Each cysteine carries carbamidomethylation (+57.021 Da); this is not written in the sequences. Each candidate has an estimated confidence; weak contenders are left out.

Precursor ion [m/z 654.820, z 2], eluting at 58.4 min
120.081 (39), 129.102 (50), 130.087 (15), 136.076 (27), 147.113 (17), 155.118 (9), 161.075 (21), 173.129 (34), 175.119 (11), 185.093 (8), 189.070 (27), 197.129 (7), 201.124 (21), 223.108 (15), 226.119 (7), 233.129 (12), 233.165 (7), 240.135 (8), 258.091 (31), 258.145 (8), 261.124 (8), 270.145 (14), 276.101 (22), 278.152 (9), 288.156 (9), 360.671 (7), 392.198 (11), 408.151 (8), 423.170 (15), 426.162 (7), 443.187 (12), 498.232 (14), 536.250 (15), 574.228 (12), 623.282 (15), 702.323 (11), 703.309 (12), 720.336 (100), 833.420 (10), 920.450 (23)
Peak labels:
129.10,y(1)-H2O
130.09,y(1)-NH3
147.11,y(1)
161.08,a(2)
173.13,internal SI-CO
185.09,internal PS
189.07,b(2)
201.12,internal SI
258.09,b(3)-H2O
261.12,y(2)-NH3
270.15,internal SIS-H2O
276.10,b(3)
278.15,y(2)
288.16,internal SIS
360.67,y(7) 2+
392.20,y(3)
443.19,internal PSGSN
536.25,y(5)
574.23,internal PSGSNM
623.28,y(6)
702.32,y(7)-H2O
703.31,y(7)-NH3
720.34,y(7)
833.42,y(8)
920.45,y(9)
Suggested sequence: GMSISLPSGSNMK
Confidence: almost certain
Formula: C53H93N15O19S2 | Matched intensity: 73% | Protein match: Metallo-beta-lactamase family protein (TDE_2498, Q73JT7) | Position in protein: 128-140 | Protein's organism: Treponema denticola | Neutral mass: 1307.625 Da

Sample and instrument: Species of origin: Treponema denticola ATCC 35405. Recorded for this sample: strain: ATCC 35405. Digested with trypsin. Data were collected with HCD fragmentation on Q Exactive.